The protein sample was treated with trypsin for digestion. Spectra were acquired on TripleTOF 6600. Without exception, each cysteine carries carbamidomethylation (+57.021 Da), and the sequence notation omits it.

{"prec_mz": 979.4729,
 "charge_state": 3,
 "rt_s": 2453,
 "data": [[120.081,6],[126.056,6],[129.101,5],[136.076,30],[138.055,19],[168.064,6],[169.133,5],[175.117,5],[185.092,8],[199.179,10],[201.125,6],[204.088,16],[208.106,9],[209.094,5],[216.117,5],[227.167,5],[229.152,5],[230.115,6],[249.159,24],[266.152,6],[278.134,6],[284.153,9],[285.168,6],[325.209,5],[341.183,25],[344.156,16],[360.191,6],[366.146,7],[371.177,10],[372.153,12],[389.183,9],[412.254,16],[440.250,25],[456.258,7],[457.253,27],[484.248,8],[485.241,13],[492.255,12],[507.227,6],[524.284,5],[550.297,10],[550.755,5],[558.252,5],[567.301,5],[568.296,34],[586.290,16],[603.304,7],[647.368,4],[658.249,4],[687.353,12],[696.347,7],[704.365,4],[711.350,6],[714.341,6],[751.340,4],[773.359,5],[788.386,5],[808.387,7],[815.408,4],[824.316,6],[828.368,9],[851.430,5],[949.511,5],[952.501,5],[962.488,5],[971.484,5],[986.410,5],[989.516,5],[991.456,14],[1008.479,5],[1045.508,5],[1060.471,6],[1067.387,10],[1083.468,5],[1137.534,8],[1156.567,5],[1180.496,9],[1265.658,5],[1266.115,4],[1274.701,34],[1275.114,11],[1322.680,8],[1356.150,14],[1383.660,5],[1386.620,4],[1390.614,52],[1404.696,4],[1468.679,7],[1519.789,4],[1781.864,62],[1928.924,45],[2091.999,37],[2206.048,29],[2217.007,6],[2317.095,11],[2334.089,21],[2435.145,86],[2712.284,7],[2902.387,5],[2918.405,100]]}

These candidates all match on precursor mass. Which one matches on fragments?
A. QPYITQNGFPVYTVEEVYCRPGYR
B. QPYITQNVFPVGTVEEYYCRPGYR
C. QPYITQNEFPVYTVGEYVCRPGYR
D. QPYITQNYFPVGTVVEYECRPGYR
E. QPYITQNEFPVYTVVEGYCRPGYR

Candidate D, QPYITQNYFPVGTVVEYECRPGYR.

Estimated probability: 99%
Fragment assignments: 120.081: Imm-F, 136.076: Imm-Y, 175.117: y1, 201.125: internal TV, 208.106: b2-H2O, 209.094: b2-NH3, 230.115: internal TQ, 344.156: internal TQN, 371.177: b3-H2O, 372.153: b3-NH3, 389.183: b3, 484.248: b4-H2O, 485.241: b4-NH3, 492.255: y4, 550.755: y8^2, 586.290: b5-NH3, 603.304: b5, 714.341: y11^2, 808.387: y6, 991.456: b8-NH3, 1008.479: b8, 1083.468: y8-NH3, 1137.534: b9-H2O, 1266.115: y21-NH3^2, 1356.150: y22^2, 1404.696: y23^2, 1781.864: y15, 1928.924: y16, 2091.999: y17, 2206.048: y18, 2317.095: y19-NH3, 2334.089: y19, 2435.145: y20